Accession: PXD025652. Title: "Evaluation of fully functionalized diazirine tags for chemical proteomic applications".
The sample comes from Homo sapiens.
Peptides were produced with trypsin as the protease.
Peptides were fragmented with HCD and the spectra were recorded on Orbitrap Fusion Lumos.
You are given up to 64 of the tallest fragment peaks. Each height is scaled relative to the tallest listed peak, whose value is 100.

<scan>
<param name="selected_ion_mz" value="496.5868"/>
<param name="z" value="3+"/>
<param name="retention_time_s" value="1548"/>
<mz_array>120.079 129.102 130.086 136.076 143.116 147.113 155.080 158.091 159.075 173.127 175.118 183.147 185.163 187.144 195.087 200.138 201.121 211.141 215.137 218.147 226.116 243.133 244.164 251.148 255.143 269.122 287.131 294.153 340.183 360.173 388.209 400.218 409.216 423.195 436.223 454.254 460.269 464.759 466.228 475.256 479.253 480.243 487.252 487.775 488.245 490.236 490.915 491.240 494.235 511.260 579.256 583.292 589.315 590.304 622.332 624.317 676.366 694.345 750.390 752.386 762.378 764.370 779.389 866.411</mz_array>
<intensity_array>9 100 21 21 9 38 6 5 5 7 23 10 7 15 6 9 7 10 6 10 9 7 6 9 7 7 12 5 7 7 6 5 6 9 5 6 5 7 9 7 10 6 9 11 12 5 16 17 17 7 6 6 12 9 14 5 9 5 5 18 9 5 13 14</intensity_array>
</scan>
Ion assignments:
147.113: y(1) +K
218.147: y(2) +A
460.269: y(4) +EI
589.315: y(5) +E
752.386: y(6) +Y
866.411: y(7) +N
195.087: b(2) +HG
294.153: b(3) +V
423.195: b(4) +E
494.235: b(5) +A
622.332: b(6) +K
579.256: b(10)++
129.102: y(1)-H2O
130.086: y(1)-NH3
200.138: y(2)-H2O
201.121: y(2)-NH3
360.173: b(7)-NH3++
490.915: p-NH3+++
136.076: imm. Y
Putative peptide: HGVEAKNYEEIAK
Match probability: 0.99
Modified residues: none | Error: -2.0 ppm | Matched intensity: 48% | Bond coverage: 11 of 12 | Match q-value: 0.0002 | Precursor neutral mass: 1486.739 Da